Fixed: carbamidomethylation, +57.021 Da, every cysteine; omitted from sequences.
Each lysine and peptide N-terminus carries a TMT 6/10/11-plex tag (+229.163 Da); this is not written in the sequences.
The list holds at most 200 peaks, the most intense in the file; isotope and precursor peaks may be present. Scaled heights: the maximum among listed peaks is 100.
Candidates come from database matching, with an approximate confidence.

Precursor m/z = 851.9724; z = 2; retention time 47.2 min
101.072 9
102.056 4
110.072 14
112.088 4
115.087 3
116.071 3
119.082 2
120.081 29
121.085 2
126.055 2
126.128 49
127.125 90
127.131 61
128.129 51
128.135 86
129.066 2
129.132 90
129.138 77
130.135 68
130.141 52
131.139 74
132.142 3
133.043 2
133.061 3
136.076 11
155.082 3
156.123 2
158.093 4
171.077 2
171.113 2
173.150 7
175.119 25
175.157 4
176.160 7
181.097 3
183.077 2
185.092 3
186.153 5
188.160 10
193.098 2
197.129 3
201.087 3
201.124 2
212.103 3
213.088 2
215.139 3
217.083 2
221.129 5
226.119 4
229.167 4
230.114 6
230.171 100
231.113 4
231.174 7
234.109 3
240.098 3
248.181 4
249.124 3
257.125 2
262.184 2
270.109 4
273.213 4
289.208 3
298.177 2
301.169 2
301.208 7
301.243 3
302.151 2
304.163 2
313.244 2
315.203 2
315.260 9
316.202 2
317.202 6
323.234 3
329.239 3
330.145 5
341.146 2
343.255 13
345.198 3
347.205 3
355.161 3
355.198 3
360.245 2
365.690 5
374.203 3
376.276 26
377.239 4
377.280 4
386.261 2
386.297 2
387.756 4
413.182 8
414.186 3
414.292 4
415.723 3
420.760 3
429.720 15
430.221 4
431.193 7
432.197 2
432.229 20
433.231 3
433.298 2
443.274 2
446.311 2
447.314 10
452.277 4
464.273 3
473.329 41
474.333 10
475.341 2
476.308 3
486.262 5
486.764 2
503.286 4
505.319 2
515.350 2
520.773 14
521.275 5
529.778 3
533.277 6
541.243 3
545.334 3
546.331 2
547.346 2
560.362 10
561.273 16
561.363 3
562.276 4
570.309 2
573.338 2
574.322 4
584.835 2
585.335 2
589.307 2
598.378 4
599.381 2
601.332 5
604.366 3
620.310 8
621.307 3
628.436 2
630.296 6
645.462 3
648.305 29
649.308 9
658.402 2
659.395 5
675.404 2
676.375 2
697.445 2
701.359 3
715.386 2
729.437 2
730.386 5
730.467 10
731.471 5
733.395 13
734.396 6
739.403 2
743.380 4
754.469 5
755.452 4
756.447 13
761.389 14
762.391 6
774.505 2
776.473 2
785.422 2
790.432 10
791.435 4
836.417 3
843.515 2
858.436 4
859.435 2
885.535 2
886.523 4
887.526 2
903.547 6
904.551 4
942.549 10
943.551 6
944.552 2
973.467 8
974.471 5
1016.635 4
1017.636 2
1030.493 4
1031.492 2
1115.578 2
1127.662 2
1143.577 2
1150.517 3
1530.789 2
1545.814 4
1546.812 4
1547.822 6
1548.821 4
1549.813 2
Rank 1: SDESLPDGLSPK (secure)
PTMs: only the fixed ones; Monoisotopic mass: 1701.9191 Da; Mass error: +6.6 ppm; Intensity explained: 65%; Bonds covered: 11 of 11; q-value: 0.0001; Organism: Mus musculus; Measured neutral mass: 1701.930 Da; Order not fixed by the main ion series: none
Annotated peaks: 102.056 = immonium E, 126.128 = tag reporter, 127.125 = tag reporter, 127.131 = tag reporter, 128.129 = tag reporter, 128.135 = tag reporter, 129.132 = tag reporter, 129.138 = tag reporter, 130.135 = tag reporter, 130.141 = tag reporter, 131.139 = tag reporter, 132.142 = tag reporter isotope, 230.171 = tag ion, 231.174 = tag ion isotope, 270.109 = internal-PDG, 289.208 = a1, 298.177 = internal-SLP, 317.202 = b1, 355.198 = internal-GLSP, 376.276 = y1, 377.280 = y1 isotope, 432.229 = b2, 433.231 = b2 isotope, 473.329 = y2, 474.333 = y2 isotope, 533.277 = a3, 560.362 = y3, 561.273 = b3, 561.363 = y3 isotope, 562.276 = b3 isotope, 620.310 = a4, 630.296 = b4-H2O, 648.305 = b4, 649.308 = b4 isotope, 730.467 = y5, 731.471 = y5 isotope, 733.395 = a5, 734.396 = a5 isotope, 743.380 = b5-H2O, 761.389 = b5, 762.391 = b5 isotope, 858.436 = b6, 859.435 = b6 isotope, 942.549 = y7, 943.551 = y7 isotope, 944.552 = y7 2nd isotope, 973.467 = b7, 974.471 = b7 isotope, 1030.493 = b8, 1031.492 = b8 isotope, 1115.578 = a9, 1143.577 = b9

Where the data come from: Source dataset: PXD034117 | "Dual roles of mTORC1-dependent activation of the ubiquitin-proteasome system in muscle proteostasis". Sample species: Mus musculus. Proteomics of mouse muscle with chronic mTORC1 stimulation through muscle-specific Tsc1 deletion, with or without PKB/Akt stimulation, compared with controls. The study tests how mTORC1 drives ubiquitin-proteasome system stimulation and muscle atrophy. The sample: material: skeletal muscle. The proteins were cleaved with trypsin. Spectrometer: Q Exactive HF.